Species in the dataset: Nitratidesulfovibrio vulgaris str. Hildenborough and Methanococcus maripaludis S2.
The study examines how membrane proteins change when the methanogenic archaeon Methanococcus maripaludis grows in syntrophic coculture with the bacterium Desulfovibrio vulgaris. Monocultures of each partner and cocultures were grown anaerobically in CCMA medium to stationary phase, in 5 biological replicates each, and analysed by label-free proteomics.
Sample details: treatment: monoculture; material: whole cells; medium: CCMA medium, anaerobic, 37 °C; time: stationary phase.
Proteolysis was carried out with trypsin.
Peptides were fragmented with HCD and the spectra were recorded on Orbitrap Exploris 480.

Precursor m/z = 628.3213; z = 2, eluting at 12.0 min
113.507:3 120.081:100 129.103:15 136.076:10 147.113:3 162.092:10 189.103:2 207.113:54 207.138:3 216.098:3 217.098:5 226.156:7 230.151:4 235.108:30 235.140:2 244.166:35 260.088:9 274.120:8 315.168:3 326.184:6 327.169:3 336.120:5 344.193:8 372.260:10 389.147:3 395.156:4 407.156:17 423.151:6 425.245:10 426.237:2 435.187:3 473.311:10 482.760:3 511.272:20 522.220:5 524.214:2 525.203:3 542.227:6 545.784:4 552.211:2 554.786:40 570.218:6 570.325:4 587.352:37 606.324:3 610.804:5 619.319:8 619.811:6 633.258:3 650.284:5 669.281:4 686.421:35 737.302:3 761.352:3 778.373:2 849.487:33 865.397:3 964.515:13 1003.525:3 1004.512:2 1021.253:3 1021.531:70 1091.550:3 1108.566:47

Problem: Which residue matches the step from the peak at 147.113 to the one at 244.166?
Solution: The spacing comes out at 97.053. That corresponds to proline (P), residue mass 97.053.

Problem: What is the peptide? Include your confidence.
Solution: FSGDYVNTKPK
How sure: 0.99
Other contenders: none in contention

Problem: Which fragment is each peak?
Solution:
- 120.081: F immonium
- 1021.531: y9+
- 207.113: a2+
- 1108.566: y10+
- 554.786: y10++
- 587.352: y5+
- 244.166: y2+
- 686.421: y6+
- 849.487: y7+
- 235.108: b2+
- 511.272: y9++
- 407.156: b4+
- 129.103: y1-H2O+
- 964.515: y8+
- 136.076: Y immonium
- 425.245: y7++
- 473.311: y4+
- 372.260: y3+
- 260.088: internal-SGD
- 274.120: b3-H2O+
- 344.193: internal-NTK
- 619.319: precursor-H2O++
- 226.156: y2-H2O+
- 542.227: a5+
- 619.811: precursor-NH3++
- 326.184: internal-NTK-H2O
- 423.151: internal-SGDY
- 570.218: b5+
- 336.120: internal-GDY
- 217.098: b2-H2O+
- 230.151: internal-TK
- 669.281: b6+
- 545.784: y10-H2O++
- 570.325: y5-NH3+
- 147.113: y1+
- 435.187: internal-GDYV
- 482.760: y8++
- 216.098: internal-NT
- 389.147: b4-H2O+
- 1091.550: y10-NH3+
- 1003.525: y9-H2O+
- 315.168: internal-VNT
- 552.211: b5-H2O+
- 1004.512: y9-NH3+

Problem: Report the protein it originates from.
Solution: Tungsten-containing formylmethanofuran dehydrogenase 2 subunit C (fwdC, P0CW43, Methanococcus maripaludis), residues 248 to 258.

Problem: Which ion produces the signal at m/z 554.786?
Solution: m/z 554.786 is due to y10++, that is, the last 10 residues (SGDYVNTKPK), charge 2+.

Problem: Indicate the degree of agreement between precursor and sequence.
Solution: m/z (calc) = 628.3195; error = +2.9 ppm.

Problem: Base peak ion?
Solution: Assignment for m/z 120.081: F immonium, i.e. the immonium ion of phenylalanine.